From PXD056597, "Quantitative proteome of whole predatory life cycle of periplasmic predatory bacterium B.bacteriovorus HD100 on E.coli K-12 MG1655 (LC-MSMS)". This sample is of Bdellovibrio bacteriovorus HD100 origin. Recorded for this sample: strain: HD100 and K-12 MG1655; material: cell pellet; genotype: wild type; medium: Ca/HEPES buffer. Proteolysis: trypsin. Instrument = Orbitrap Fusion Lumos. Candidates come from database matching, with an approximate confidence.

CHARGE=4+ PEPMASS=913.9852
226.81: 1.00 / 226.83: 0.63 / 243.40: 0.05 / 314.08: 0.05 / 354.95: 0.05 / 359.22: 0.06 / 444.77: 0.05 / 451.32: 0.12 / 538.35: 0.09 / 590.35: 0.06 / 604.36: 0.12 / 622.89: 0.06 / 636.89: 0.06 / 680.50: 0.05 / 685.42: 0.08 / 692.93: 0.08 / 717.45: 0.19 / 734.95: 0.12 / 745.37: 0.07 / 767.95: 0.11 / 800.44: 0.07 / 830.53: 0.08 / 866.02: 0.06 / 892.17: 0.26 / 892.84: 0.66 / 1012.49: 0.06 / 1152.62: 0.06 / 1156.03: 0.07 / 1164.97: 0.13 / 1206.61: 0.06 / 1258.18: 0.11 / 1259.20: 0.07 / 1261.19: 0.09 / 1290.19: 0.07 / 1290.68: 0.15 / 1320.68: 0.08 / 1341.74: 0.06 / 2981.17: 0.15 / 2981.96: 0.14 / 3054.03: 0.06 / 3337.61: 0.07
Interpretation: [+304.2071]-AEVLLGQPLPSQFM[+15.9949]DLHDPYAPLDFSK[+304.2071]
Match probability: 90%
Modifications: a TMTpro tag on the N-terminus, oxidation on M14 and a TMTpro tag on K27
Chemical formula: C156[13C]14H260N34[15N]4O48S
Theoretical neutral mass: 3651.9144 Da
Precursor error: -0.7 ppm
Bonds covered: 8 of 26
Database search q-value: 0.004
Source protein: Phospholipase D family protein (Bd1516, Q6MMV7)
Residues: 335-361
Taxon: Bdellovibrio bacteriovorus
Observed mass: 3651.912 Da
Annotated peaks: 451.32 -> y1; 538.35 -> y2; 604.36 -> b3; 685.42 -> y3; 717.45 -> b4; 800.44 -> y4; 830.53 -> b5; 1341.74 -> y9